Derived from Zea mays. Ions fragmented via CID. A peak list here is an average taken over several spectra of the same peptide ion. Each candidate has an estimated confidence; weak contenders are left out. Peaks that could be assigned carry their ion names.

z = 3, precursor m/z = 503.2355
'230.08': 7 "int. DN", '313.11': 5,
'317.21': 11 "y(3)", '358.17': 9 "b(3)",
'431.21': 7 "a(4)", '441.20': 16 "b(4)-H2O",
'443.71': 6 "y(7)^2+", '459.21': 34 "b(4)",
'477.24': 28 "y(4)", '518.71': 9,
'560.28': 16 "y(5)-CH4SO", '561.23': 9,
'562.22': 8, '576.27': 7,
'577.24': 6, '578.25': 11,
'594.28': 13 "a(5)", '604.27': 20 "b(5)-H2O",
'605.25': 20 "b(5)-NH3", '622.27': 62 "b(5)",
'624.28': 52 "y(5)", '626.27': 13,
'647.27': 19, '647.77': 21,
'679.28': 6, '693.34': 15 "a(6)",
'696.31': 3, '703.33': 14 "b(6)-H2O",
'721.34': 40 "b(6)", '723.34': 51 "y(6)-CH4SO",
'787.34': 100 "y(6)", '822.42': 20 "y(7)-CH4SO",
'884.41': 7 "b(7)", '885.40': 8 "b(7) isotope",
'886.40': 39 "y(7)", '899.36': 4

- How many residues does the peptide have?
  12 residues long.

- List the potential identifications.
  1) KDNTYVYM(ox)C(cam)GLK, 0.99

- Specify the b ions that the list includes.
  b3, b4, b5, b6 and b7.

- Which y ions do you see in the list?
  y3, y4, y5, y6 and y7.

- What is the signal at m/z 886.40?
  The signal at m/z 886.40 corresponds to y(7), namely the last 7 residues (VYMCGLK), charge 1+.